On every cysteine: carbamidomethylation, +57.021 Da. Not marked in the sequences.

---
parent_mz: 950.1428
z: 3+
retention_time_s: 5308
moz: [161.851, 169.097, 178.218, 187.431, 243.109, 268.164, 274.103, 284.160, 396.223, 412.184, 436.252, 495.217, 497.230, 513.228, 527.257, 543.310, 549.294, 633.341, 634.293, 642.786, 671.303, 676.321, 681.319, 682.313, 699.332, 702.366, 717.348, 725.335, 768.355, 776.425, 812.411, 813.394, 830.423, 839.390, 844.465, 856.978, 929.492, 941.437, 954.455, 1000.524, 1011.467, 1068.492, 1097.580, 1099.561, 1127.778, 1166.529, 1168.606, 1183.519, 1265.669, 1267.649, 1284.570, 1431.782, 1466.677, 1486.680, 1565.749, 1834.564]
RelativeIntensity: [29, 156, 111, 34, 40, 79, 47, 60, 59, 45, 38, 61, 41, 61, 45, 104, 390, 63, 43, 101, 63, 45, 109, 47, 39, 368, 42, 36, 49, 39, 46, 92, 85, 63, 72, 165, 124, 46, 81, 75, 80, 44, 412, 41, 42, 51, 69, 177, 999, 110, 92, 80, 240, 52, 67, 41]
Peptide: (-17.03)-QKGDTPASATAGDTLSVPAPAVQPEESLK
Confidence in the match: confident
Formula: C122H198N32O46
Bond coverage: 17 of 28
Protein match: Isoform 2 of MICOS complex subunit MIC60 (IMMT, Q16891-2)
Neutral mass: 2847.407 Da
Interpreted peaks: 169.10 = internal-PA, 268.16 = internal-VPA, 274.10 = internal-GDT, 284.16 = internal-SVP, 396.22 = internal-PAVQ, 412.18 = b4, 436.25 = internal-PAPAV, 495.22 = b5-H2O, 497.23 = b11-H2O++, 513.23 = b5, 549.29 = y10++, 633.34 = y12++, 642.79 = b14++, 681.32 = b7, 699.33 = b15++, 702.37 = y6, 768.36 = b8, 812.41 = y7-H2O, 813.39 = y7-NH3, 830.42 = y7, 839.39 = b9, 929.49 = y8, 1000.52 = y9, 1011.47 = b11, 1068.49 = b12, 1097.58 = y10, 1168.61 = y11, 1183.52 = b13, 1265.67 = y12, 1284.57 = b14, 1466.68 = b16-H2O, 1565.75 = b17-H2O

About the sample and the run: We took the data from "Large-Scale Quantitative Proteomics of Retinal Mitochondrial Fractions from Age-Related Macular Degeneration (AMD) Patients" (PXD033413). The analysed material came from Homo sapiens. Experimental condition: material: retinal pigment epithelium, organelle-enriched fraction; clinical group: early AMD (Minnesota Grading System stage 2). Proteolysis: trypsin. The spectra were recorded on Orbitrap Fusion Lumos.